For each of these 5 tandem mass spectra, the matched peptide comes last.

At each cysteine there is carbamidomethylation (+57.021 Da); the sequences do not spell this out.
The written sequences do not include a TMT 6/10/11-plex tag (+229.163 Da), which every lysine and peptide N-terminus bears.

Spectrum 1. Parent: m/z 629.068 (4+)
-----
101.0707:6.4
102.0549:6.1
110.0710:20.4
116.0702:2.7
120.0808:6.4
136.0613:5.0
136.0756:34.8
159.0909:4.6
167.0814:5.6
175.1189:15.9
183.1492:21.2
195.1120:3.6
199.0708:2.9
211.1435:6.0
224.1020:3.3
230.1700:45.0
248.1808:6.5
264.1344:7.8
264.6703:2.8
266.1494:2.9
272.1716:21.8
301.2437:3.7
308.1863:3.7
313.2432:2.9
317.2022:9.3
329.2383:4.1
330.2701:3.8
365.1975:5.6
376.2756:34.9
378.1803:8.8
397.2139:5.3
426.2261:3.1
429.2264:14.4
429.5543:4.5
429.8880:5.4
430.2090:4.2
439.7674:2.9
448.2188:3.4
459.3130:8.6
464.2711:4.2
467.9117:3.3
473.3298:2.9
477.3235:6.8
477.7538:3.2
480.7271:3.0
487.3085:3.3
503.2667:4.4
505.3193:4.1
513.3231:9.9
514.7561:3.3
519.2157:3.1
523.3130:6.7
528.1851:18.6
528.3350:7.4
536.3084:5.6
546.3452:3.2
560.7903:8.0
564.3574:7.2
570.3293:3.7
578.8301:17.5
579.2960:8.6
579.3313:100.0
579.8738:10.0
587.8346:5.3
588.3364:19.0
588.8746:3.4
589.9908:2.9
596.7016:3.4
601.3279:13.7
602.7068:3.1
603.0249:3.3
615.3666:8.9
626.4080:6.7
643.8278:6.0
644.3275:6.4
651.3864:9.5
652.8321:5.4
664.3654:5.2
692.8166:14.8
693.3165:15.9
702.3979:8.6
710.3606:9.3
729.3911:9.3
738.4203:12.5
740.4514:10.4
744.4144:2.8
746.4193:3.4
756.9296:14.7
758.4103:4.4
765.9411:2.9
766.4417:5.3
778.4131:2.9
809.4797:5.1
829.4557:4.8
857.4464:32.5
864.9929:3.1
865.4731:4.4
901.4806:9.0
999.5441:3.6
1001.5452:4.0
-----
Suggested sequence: YAHQQPPS(+79.97)PSPIYSSSTK
Estimated probability: 0.90
Other contenders: YAHQQPPSPS(+79.97)PIYSSSTK (0.05)
Positional isomers that this scan does not fully resolve.
Theoretical neutral mass: 2512.2405 Da
Matched intensity: 37%
Species: Rattus norvegicus
Residues the ladder does not order: Y1-A2, P7-I12
Marked peaks for the leading candidate:
| m/z | ion |
|---|---|
| 101.0707 | imm(Q) |
| 110.0710 | imm(H) |
| 136.0756 | imm(Y) |
| 230.1700 | intact tag |
| 365.1975 | b4^2 |
| 376.2756 | y1 |
| 429.2264 | b5^2 |
| 459.3130 | y2-18 |
| 464.2711 | b2 |
| 477.3235 | y2 |
| 477.7538 | b6^2 |
| 546.3452 | y3-18 |
| 560.7903 | b8-98^2 |
| 564.3574 | y3 |
| 601.3279 | b3 |
| 651.3864 | y4 |
| 652.8321 | b10-98^2 |
| 692.8166 | b10-18^2 |
| 693.3165 | b10-18^2 iso1 |
| 729.3911 | b4 |
| 738.4203 | y5 |
| 829.4557 | a5 |
| 857.4464 | b5 |
| 901.4806 | y6 |

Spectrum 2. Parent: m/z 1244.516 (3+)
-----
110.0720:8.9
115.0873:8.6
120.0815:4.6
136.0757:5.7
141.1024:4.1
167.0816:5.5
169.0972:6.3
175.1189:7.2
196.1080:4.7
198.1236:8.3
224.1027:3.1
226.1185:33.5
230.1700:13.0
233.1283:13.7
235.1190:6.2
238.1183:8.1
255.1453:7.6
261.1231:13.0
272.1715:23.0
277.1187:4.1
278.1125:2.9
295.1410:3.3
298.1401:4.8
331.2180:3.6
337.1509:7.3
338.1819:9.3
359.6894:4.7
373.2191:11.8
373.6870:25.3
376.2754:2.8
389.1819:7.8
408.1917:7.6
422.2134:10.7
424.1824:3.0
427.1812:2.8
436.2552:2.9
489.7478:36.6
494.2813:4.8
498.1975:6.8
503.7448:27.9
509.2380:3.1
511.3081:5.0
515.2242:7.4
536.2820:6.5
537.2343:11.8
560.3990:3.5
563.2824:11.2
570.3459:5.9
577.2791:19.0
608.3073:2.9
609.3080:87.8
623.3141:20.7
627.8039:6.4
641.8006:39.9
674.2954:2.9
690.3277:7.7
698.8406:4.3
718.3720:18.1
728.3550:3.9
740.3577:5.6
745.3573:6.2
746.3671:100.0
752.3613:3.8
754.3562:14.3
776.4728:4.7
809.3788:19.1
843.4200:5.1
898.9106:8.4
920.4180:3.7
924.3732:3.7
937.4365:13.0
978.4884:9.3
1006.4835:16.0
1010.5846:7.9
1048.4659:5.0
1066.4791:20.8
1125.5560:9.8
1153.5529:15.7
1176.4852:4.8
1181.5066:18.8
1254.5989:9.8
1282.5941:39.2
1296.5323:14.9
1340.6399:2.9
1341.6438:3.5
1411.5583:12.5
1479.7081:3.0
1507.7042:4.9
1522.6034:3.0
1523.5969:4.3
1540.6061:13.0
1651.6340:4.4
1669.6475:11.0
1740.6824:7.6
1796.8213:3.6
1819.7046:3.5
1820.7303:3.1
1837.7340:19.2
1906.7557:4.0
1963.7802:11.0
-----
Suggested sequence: TYDHPYFEPQYGS(+79.97)PAEEDDDEQGESYTPR
Estimated probability: 0.99
Theoretical neutral mass: 3730.5100 Da
Matched intensity: 82%
Species: Rattus norvegicus
Residues the ladder does not order: Y11-S13
Marked peaks:
| m/z | ion |
|---|---|
| 110.0720 | imm(H) |
| 120.0815 | imm(F) |
| 136.0757 | imm(Y) |
| 141.1024 | int. PA-28 |
| 169.0972 | int. PA |
| 175.1189 | y1 |
| 198.1236 | int. PQ-28 |
| 226.1185 | int. PQ |
| 230.1700 | intact tag |
| 233.1283 | int. PY-28 |
| 235.1190 | int. HP |
| 255.1453 | y2-17 |
| 261.1231 | int. PY |
| 272.1715 | y2 |
| 277.1187 | int. FE |
| 298.1401 | int. PAE |
| 331.2180 | b1 |
| 373.2191 | y3 |
| 373.6870 | b4^2 |
| 389.1819 | int. PQY |
| 408.1917 | int. PYF |
| 422.2134 | b5^2 |
| 427.1812 | int. PAEE |
| 494.2813 | b2 |
| 503.7448 | b6^2 |
| 536.2820 | y4 |
| 537.2343 | int. PYFE |
| 577.2791 | b7^2 |
| 609.3080 | b3 |
| 623.3141 | y5 |
| 641.8006 | b8^2 |
| 690.3277 | b9^2 |
| 718.3720 | a4 |
| 728.3550 | b4-18 |
| 745.3573 | b10-18^2 |
| 746.3671 | b4 |
| 752.3613 | y6 |
| 754.3562 | b10^2 |
| 809.3788 | y7 |
| 843.4200 | b5 |
| 898.9106 | b13-98^2 |
| 920.4180 | y8-17 |
| 937.4365 | y8 |
| 978.4884 | a6 |
| 1006.4835 | b6 |
| 1048.4659 | y9-18 |
| 1066.4791 | y9 |
| 1125.5560 | a7 |
| 1153.5529 | b7 |
| 1176.4852 | y21-98^2 |
| 1181.5066 | y10 |
| 1254.5989 | a8 |
| 1282.5941 | b8 |
| 1296.5323 | y11 |
| 1411.5583 | y12 |
| 1479.7081 | a10 |
| 1507.7042 | b10 |
| 1522.6034 | y13-18 |
| 1523.5969 | y13-18 iso1 |
| 1540.6061 | y13 |
| 1651.6340 | y14-18 |
| 1669.6475 | y14 |
| 1740.6824 | y15 |
| 1796.8213 | b13-98 |
| 1837.7340 | y16 |
| 1906.7557 | y17-98 |
| 1963.7802 | y18-98 |

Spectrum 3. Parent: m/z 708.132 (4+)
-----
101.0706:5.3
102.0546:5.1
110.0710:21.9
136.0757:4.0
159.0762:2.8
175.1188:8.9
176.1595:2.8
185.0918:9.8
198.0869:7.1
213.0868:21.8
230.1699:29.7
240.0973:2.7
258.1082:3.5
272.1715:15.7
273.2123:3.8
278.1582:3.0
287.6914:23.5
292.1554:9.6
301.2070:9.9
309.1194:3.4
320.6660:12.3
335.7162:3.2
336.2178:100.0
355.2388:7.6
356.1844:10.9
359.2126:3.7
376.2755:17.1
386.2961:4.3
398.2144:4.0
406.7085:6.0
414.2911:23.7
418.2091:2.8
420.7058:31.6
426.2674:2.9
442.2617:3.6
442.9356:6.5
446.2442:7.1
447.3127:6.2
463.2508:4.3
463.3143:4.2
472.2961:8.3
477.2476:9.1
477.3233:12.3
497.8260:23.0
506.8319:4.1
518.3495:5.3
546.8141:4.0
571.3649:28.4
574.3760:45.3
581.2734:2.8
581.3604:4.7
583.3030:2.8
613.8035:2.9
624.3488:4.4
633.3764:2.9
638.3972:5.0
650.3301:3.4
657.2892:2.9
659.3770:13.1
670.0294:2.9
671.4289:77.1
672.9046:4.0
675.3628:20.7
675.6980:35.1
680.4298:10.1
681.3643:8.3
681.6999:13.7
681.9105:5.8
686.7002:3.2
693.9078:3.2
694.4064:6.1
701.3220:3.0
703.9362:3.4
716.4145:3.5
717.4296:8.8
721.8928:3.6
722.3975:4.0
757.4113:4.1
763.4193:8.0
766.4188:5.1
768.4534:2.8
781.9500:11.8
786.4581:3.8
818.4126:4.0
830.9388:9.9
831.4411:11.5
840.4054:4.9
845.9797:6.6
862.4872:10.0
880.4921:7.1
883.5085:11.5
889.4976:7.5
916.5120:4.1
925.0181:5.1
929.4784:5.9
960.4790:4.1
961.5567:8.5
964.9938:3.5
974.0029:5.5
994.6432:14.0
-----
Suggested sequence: ALPGKS(+79.97)PPSSAEQSAPDPPTK
Estimated probability: 0.98
Theoretical neutral mass: 2828.4930 Da
Matched intensity: 56%
Species: Rattus norvegicus
Residues the ladder does not order: P3-K5, P7-A11, Q13-A15
Marked peaks:
| m/z | ion |
|---|---|
| 101.0706 | imm(Q) |
| 102.0546 | imm(E) |
| 159.0762 | int. SA |
| 185.0918 | int. PS |
| 213.0868 | int. PD |
| 230.1699 | intact tag |
| 240.0973 | int. EQ-18 |
| 258.1082 | int. EQ |
| 273.2123 | a1 |
| 287.6914 | y3^2 |
| 301.2070 | b1 |
| 336.2178 | y4^2 |
| 376.2755 | y1 |
| 386.2961 | a2 |
| 414.2911 | b2 |
| 442.2617 | y6^2 |
| 463.3143 | b5^2 |
| 477.3233 | y2 |
| 497.8260 | b6-98^2 |
| 546.8141 | b6^2 |
| 574.3760 | y3 |
| 638.3972 | b9-98^2 |
| 671.4289 | y4 |
| 681.9105 | b10-98^2 |
| 717.4296 | b11-98^2 |
| 721.8928 | b10-18^2 |
| 722.3975 | b10-18^2 iso1 |
| 757.4113 | b11-18^2 |
| 766.4188 | b11^2 |
| 781.9500 | b12-98^2 |
| 786.4581 | y5 |
| 830.9388 | b12^2 |
| 831.4411 | b12^2 iso1 |
| 845.9797 | b13-98^2 |
| 883.5085 | y6 |
| 889.4976 | b14-98^2 |
| 925.0181 | b15-98^2 |
| 929.4784 | b14-18^2 |
| 964.9938 | b15-18^2 |
| 974.0029 | b15^2 |
| 994.6432 | b6-98 |

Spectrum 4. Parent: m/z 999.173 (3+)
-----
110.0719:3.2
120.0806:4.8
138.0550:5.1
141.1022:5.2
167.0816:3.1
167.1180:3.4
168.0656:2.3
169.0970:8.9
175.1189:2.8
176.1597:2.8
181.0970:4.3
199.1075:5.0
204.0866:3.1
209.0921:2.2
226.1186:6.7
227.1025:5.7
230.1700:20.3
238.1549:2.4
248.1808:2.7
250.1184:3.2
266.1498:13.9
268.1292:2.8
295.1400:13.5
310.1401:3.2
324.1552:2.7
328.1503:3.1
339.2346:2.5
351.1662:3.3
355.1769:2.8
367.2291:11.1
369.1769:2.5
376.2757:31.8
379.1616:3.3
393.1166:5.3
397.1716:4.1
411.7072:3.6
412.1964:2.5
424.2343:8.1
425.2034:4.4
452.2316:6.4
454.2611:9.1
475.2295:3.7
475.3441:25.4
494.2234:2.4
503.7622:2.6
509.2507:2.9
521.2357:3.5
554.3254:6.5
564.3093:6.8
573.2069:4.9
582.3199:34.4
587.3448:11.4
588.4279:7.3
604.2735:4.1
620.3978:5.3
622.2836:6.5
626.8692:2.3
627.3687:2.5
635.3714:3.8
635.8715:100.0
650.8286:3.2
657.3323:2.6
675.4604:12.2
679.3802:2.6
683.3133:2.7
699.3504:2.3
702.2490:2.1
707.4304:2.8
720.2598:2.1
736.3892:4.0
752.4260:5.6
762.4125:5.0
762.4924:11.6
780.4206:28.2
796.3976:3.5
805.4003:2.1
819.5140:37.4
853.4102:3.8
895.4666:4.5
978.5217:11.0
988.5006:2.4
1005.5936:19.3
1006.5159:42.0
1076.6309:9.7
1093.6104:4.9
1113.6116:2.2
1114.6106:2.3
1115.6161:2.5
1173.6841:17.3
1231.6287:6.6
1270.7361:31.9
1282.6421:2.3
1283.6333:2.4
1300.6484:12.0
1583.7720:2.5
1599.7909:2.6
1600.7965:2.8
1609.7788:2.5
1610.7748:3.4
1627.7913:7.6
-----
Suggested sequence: HSQPTPEPQS(+79.97)PTEPPAWGSSIVK
Estimated probability: 0.99
Theoretical neutral mass: 2994.4894 Da
Matched intensity: 79%
Residues the ladder does not order: P4-T5, P6-E7, P8-Q9, S10-E13
Marked peaks:
| m/z | ion |
|---|---|
| 110.0719 | imm(H) |
| 141.1022 | int. PA-28 |
| 169.0970 | int. PA |
| 181.0970 | int. PT-18 |
| 199.1075 | int. PT |
| 209.0921 | int. PE-18 |
| 226.1186 | int. QP |
| 227.1025 | int. PE |
| 230.1700 | intact tag |
| 266.1498 | int. PPA |
| 310.1401 | int. TPE-18 |
| 324.1552 | int. PEP |
| 328.1503 | int. TPE |
| 339.2346 | a1 |
| 355.1769 | int. PAW |
| 367.2291 | b1 |
| 376.2757 | y1 |
| 393.1166 | int. PQS(+79.97) |
| 412.1964 | int. PAWG |
| 425.2034 | int. PTPE |
| 452.2316 | int. PPAW |
| 454.2611 | b2 |
| 475.3441 | y2 |
| 503.7622 | b7^2 |
| 509.2507 | int. PPAWG |
| 554.3254 | a3 |
| 564.3093 | b3-18 |
| 582.3199 | b3 |
| 587.3448 | y9^2 |
| 588.4279 | y3 |
| 626.8692 | y10-18^2 |
| 627.3687 | y10-18^2 iso1 |
| 635.8715 | y10^2 |
| 650.8286 | b10-98^2 |
| 675.4604 | y4 |
| 699.3504 | b11-98^2 |
| 720.2598 | int. PQS(+79.97)PTE |
| 752.4260 | a5 |
| 762.4125 | b5-18 |
| 762.4924 | y5 |
| 780.4206 | b5 |
| 805.4003 | y20^3 |
| 819.5140 | y6 |
| 978.5217 | a7 |
| 988.5006 | b7-18 |
| 1005.5936 | y7 |
| 1006.5159 | b7 |
| 1076.6309 | y8 |
| 1173.6841 | y9 |
| 1231.6287 | b9 |
| 1270.7361 | y10 |
| 1300.6484 | b10-98 |
| 1627.7913 | b13-98 |

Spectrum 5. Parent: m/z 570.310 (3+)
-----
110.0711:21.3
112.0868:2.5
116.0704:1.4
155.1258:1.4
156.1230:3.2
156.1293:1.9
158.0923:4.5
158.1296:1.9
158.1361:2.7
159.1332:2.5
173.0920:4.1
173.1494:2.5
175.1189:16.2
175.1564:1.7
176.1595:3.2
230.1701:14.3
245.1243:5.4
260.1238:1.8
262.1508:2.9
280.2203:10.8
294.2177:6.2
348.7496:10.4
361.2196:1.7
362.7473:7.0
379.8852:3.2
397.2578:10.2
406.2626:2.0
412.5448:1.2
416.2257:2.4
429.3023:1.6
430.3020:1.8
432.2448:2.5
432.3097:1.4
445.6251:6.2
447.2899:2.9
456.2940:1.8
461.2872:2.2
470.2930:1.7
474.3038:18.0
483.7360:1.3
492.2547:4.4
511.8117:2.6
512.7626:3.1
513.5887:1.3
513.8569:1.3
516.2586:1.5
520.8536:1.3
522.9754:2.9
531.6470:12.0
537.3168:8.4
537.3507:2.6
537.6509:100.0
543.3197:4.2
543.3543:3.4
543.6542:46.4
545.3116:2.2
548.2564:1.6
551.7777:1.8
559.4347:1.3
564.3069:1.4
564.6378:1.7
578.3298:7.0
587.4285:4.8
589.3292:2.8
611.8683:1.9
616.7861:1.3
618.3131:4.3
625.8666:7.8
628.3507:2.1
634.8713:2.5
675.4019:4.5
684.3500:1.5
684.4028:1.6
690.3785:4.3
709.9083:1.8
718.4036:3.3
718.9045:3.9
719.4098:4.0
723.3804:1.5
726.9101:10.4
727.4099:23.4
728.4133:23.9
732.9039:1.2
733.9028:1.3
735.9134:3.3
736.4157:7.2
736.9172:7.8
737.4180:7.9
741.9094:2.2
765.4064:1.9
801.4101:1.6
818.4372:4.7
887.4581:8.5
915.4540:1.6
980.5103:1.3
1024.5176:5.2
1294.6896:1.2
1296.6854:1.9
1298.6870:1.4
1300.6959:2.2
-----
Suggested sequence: KHS(+79.97)QTDLVSR
Estimated probability: 0.99
Theoretical neutral mass: 1707.9075 Da
Matched intensity: 47%
Species: Rattus norvegicus
Residues the ladder does not order: none
Marked peaks:
| m/z | ion |
|---|---|
| 110.0711 | imm(H) |
| 112.0868 | imm(R-17) |
| 158.0923 | y1-17 |
| 175.1189 | y1 |
| 230.1701 | intact tag |
| 245.1243 | y2-17 |
| 262.1508 | y2 |
| 294.2177 | b1^2 |
| 361.2196 | y3 |
| 362.7473 | b2^2 |
| 397.2578 | b3-98^2 |
| 456.2940 | y4-18 |
| 461.2872 | b4-98^2 |
| 474.3038 | y4 |
| 511.8117 | b5-98^2 |
| 512.7626 | y9-98^2 |
| 537.6509 | parent-98^3 |
| 559.4347 | a1 |
| 564.3069 | parent-18^3 |
| 564.6378 | parent-17^3 |
| 587.4285 | b1 |
| 589.3292 | y5 |
| 618.3131 | b6^2 |
| 625.8666 | b7-98^2 |
| 675.4019 | b8-98^2 |
| 690.3785 | y6 |
| 801.4101 | y7-17 |
| 818.4372 | y7 |
| 887.4581 | y8-98 |
| 1024.5176 | y9-98 |

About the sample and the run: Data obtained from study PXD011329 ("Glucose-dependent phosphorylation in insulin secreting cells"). In terms of species, the sample is from Rattus norvegicus. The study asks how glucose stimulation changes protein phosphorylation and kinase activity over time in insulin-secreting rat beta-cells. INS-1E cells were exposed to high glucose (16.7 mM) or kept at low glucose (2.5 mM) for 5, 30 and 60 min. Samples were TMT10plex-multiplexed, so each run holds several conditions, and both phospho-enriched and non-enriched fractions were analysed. The peptides result from digestion with trypsin. What were the spectra measured on? LTQ Orbitrap Elite.